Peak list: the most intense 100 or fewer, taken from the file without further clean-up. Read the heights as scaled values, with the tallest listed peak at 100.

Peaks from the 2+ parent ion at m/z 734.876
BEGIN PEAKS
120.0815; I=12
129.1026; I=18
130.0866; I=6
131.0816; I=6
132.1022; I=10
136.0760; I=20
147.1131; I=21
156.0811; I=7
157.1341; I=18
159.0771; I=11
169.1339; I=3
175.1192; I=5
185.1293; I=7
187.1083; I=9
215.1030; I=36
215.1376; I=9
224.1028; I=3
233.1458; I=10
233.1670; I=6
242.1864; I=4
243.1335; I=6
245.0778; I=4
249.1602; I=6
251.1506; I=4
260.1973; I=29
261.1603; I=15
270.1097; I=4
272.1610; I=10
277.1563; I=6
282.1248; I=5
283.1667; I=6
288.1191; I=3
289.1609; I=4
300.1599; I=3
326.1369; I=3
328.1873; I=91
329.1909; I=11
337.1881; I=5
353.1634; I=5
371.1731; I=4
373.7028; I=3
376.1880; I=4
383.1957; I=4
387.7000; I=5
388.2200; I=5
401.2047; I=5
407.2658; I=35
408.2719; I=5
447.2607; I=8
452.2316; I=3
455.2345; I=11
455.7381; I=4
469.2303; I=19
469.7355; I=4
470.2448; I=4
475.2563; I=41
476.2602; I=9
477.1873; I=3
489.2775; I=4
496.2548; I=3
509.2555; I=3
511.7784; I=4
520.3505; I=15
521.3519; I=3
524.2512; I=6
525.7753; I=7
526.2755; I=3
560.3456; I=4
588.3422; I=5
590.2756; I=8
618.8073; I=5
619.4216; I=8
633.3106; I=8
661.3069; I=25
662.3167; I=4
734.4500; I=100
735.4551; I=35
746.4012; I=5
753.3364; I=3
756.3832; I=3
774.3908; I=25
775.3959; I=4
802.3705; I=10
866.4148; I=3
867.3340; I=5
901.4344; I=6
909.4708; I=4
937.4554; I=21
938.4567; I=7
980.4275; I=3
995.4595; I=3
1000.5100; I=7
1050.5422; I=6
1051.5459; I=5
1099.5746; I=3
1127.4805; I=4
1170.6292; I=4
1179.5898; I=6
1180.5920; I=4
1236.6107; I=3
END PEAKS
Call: ALSDHHIYLEGTL, confident, 99%
Calculated monoisotopic mass: 1467.7358 Da | Bond coverage: 10 of 12 | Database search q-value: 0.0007 | Protein: Fructose-bisphosphate aldolase A (ALDOA, P04075) | Organism: Homo sapiens | Peptide ends: one end was not made by the enzyme
Matched peaks:
* 132.1022 = y1+
* 136.0760 = immonium Y
* 157.1341 = a2+
* 185.1293 = b2+
* 215.1376 = y2-H2O+
* 270.1097 = int EGT-H2O
* 272.1610 = b3+
* 288.1191 = int EGT
* 387.7000 = b7++
* 401.2047 = y4-H2O+
* 469.2303 = b8++
* 469.7355 = b8++ M+1
* 477.1873 = int SDHH
* 496.2548 = a5+
* 524.2512 = b5+
* 525.7753 = b9++
* 526.2755 = b9++ M+1
* 618.8073 = b11++
* 633.3106 = a6+
* 661.3069 = b6+
* 746.4012 = a7+
* 756.3832 = b7-H2O+
* 774.3908 = b7+
* 775.3959 = b7+ M+1
* 937.4554 = b8+
* 938.4567 = b8+ M+1
* 1050.5422 = b9+
* 1051.5459 = b9+ M+1
* 1179.5898 = b10+
* 1180.5920 = b10+ M+1
* 1236.6107 = b11+

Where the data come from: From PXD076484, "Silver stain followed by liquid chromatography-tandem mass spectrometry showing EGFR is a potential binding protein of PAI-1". Sample species: Homo sapiens. Sample details: strain: Panc-1; material: pancreatic ductal adenocarcinoma cells; treatment: pull-down with bait Flag-PAI-1; extract: anti-Flag immunoprecipitate. Proteins were proteolysed with trypsin. The measurements used Q Exactive Plus as the mass spectrometer and HCD for fragmentation.